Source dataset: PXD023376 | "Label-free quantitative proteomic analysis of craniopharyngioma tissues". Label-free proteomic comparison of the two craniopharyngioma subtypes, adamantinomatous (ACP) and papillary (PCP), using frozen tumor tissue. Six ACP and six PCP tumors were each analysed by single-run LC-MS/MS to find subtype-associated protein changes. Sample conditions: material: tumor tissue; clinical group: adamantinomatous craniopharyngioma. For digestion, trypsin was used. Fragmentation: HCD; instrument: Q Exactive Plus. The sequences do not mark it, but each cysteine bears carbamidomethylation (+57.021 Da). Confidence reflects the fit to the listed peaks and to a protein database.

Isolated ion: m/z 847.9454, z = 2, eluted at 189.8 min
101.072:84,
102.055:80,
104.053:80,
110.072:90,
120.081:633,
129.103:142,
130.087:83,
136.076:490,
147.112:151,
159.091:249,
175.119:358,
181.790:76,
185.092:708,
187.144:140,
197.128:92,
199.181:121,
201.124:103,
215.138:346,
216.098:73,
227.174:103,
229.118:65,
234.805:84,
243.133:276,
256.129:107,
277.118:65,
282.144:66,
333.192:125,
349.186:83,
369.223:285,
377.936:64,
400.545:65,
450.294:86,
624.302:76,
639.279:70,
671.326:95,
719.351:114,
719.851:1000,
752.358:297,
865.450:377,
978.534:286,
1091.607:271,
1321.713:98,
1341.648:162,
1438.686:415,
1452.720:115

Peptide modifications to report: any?
None.

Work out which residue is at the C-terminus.
R (arginine).

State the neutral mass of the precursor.
The calculation (m/z − 1.00728) × 2 returns 1693.876 Da.

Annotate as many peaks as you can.
175.119  y1 +R
349.186  y3 +SS
624.302  y5 +QF
752.358  y6 +Q
865.450  y7 +L
978.534  y8 +L
1091.607  y9 +L
1321.713  y11 +TE
243.133  b2 +LE
215.138  a2
101.072  imm Q
102.055  imm E
104.053  imm M
120.081  imm F

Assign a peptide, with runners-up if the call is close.
LEMTELLLQQFSSR 0.99

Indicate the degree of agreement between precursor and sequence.
That is an error of +3.1 ppm, since the calculated m/z is 847.9427.